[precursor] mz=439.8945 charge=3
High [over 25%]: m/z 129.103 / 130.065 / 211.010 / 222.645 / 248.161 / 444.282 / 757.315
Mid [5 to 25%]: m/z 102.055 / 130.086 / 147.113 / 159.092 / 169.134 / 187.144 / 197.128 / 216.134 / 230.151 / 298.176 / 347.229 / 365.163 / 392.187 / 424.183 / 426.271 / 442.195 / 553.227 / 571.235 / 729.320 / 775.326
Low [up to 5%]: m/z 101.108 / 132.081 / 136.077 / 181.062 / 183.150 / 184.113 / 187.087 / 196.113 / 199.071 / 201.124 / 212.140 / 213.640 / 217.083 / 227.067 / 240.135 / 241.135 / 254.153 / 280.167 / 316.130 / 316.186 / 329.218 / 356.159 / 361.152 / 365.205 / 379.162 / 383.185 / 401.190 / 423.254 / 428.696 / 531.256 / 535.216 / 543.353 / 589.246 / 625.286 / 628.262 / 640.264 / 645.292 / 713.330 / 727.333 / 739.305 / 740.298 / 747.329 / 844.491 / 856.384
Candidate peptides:
  EDSKEWVPVTK [0.99]
Calculated mass: 1316.6612 Da
Precursor error: +0.3 ppm
Explained intensity: 72%
Source protein: Small ribosomal subunit protein uS5 (RpS2, P31009)
Position in protein: 38-48
Precursor neutral mass: 1316.662 Da
Stretches of unproven order: E1-E5
Fragment ions: 101.108 = imm K; 102.055 = a(1); 129.103 = y(1)-18; 130.086 = y(1)-17; 147.113 = y(1); 159.092 = imm W; 169.134 = VP-28 internal; 197.128 = VP internal; 201.124 = VT internal; 213.640 = y(4)-18^2+; 216.134 = SK internal; 217.083 = a(2); 222.645 = y(4)^2+; 227.067 = b(2)-18; 230.151 = y(2)-18; 248.161 = y(2); 280.167 = PVT-18 internal; 298.176 = PVT internal; 316.130 = EW internal; 329.218 = y(3)-18; 347.229 = y(3); 379.162 = b(6)-18^2+; 426.271 = y(4)-18; 428.696 = b(7)-18^2+; 442.195 = b(4)-18; 444.282 = y(4); 531.256 = SKEW internal; 543.353 = y(5); 571.235 = b(5)-18; 589.246 = b(5); 747.329 = a(6); 757.315 = b(6)-18; 775.326 = b(6); 856.384 = b(7)-18

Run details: This one is from Drosophila melanogaster. Sample details: material: whole larvae lysate; extract: anti-Myc immunoprecipitation. The enzyme used for digestion was trypsin. The instrument used was Q Exactive.